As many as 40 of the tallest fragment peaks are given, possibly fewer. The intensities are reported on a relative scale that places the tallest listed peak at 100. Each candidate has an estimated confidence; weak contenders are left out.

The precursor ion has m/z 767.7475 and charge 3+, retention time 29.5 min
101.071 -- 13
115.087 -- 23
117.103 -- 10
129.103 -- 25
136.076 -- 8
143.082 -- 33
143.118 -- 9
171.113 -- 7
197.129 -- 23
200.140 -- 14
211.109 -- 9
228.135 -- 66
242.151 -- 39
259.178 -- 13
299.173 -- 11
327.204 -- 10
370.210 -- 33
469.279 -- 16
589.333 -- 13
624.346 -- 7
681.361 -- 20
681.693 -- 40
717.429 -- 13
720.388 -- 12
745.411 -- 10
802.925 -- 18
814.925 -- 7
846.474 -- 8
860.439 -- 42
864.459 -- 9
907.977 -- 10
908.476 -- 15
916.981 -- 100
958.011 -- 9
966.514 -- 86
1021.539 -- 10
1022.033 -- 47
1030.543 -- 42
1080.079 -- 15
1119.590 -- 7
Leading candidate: AAVQVLDDIEKC(cam)LEKKQQSV - confident, 99%
PTMs: carbamidomethylation on C12 | Matched intensity: 81% | Bond coverage: 12 of 19 | Source protein: Methylmalonyl-CoA mutase, mitochondrial (MMUT, P22033) | Taxon: Homo sapiens | Stretches of unproven order: I9-E10, C12-L13, K16-V20
Ion assignments: 589.333 -> y5, 717.429 -> y6, 846.474 -> y7, 1119.590 -> y9, 624.346 -> y10++, 745.411 -> y12++, 802.925 -> y13++, 860.439 -> y14++, 916.981 -> y15++, 966.514 -> y16++, 1030.543 -> y17++, 1080.079 -> y18++, 720.388 -> y18+++, 143.082 -> b2, 242.151 -> b3, 370.210 -> b4, 469.279 -> b5, 907.977 -> y15-H2O++, 1021.539 -> y17-H2O++, 1022.033 -> y17-NH3++, 908.476 -> b9-NH3, 115.087 -> a2, 143.118 -> AV-CO internal, 171.113 -> AV internal, 200.140 -> VQ-CO internal, 228.135 -> VQ internal, 299.173 -> AVQ internal, 327.204 -> VQV internal, 101.071 -> imm. Q

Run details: Biological source: Homo sapiens. The sample: clinical group: histologically normal; time: fetal; material: ovary; extract: basic reversed-phase peptide fractionation; method: basic reversed-phase fractionation, LTQ Orbitrap Velos; fraction: 25. Fragmentation technique: HCD.